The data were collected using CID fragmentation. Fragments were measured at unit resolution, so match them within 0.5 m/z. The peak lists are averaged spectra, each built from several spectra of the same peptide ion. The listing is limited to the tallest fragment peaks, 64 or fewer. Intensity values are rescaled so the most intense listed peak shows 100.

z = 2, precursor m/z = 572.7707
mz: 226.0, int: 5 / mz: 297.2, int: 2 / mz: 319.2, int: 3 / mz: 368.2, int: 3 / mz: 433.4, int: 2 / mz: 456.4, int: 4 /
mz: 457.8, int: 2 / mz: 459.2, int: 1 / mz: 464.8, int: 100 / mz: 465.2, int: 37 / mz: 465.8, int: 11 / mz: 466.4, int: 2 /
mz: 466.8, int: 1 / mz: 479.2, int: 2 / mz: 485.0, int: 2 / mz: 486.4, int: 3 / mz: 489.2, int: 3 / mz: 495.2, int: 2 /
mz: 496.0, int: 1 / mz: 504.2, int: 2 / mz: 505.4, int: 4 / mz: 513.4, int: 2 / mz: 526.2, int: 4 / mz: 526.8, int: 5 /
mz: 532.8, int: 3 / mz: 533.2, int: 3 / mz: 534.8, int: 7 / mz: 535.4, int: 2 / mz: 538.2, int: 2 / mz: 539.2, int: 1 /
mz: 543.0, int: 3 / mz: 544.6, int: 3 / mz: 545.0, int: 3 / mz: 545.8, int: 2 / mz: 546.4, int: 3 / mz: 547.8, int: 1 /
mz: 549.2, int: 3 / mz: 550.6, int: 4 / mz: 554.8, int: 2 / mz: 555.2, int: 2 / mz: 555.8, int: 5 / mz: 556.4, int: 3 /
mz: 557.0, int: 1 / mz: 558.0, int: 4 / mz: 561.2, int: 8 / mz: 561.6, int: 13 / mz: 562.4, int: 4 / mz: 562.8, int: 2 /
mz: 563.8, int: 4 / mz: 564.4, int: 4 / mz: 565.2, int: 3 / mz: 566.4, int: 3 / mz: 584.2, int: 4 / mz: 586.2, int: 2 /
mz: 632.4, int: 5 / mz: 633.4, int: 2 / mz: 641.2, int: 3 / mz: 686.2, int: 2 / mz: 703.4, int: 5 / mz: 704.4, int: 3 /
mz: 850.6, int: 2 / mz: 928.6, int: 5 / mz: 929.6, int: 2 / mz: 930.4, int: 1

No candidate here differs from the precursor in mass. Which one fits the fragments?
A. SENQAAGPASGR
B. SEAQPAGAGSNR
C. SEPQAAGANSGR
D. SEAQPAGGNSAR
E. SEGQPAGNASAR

C, namely SEPQAAGANSGR.

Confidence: 0.99
Peak assignments:
y3: 319.2
y5: 504.2
y6: 561.6
y7: 632.4
y8: 703.4
y10: 928.6
y10^2+: 464.8
b6: 584.2
b7: 641.2
y5-18: 486.4
b5-18: 495.2
y6 isotope: 562.4
y7 isotope: 633.4
y10 isotope: 929.6